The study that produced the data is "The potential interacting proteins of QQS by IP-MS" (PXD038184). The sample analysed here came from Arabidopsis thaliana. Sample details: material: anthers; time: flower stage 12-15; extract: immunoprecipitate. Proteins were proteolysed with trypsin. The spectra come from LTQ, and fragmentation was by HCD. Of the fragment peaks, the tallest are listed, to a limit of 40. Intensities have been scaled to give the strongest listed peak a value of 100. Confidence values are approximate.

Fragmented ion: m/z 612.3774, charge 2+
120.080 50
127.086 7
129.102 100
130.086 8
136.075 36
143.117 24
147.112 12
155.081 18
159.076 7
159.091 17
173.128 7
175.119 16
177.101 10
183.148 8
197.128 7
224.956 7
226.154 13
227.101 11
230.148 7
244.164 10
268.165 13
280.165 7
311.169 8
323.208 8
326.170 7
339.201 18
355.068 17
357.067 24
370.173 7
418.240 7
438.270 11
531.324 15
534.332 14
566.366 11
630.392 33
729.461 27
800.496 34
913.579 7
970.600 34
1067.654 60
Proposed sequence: [Carbamidomethyl]-VPGLAVVIVGSR
ID confidence: high
Other possibilities: none found
Modifications: carbamidomethylation on the N-terminus | Share of listed intensity explained: 59% | Precursor neutral mass: 1222.740 Da | Order not shown by the fragments: V9-S11
Peak annotations:
127.09 int. PG-CO
129.10 a1
155.08 int. PG
175.12 y1
226.15 a2
268.17 int. PGL
311.17 b3
339.20 int. PGLA
418.24 y4
438.27 int. PGLAV
531.32 y5
534.33 y11++
630.39 y6
729.46 y7
800.50 y8
913.58 y9
970.60 y10
1067.65 y11